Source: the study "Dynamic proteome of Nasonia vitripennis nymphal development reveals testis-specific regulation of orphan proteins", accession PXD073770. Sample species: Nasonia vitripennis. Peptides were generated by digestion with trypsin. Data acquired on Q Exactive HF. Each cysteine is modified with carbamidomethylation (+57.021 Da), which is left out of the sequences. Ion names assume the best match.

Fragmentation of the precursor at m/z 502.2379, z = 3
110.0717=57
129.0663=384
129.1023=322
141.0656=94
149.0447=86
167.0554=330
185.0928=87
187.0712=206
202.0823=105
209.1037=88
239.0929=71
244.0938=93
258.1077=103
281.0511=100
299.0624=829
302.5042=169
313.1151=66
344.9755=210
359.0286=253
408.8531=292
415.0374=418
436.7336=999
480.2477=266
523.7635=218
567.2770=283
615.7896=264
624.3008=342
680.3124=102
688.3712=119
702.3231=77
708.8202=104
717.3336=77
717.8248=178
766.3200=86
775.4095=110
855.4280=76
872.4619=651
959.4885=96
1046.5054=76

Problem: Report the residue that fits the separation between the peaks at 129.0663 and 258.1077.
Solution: The spacing of 129.0414 matches glutamate (E), whose residue mass is 129.0426.

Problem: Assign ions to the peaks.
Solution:
688.3712,y6
775.4095,y7 +S
872.4619,y8 +P
436.7336,y8^2
959.4885,y9 +S
480.2477,y9^2
523.7635,y10^2 +S
567.2770,y11^2 +S
624.3008,y12^2 +N
717.3336,y14^2 +GE
129.0663,b2 +AG
258.1077,b3 +E
129.1023,y1-H2O
855.4280,y8-NH3
615.7896,y12-NH3^2
680.3124,y13-NH3^2
708.8202,y14-NH3^2
185.0928,internal SP
187.0712,internal GE
202.0823,internal NS
244.0938,internal EN

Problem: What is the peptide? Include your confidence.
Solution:
1) AGENSSSPSNSRPSK (almost certain)

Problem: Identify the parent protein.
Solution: Uncharacterized protein (A0A7M7LUL0), residues 804 to 818 (not unique: other genes encoding it, 8).

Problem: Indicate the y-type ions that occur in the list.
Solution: y6, y7, y8, y9, y10, y11, y12 and y14.

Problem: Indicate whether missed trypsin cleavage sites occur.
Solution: No, none.

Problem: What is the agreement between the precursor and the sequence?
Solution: From the calculated m/z, 502.2377, an error of +0.3 ppm follows.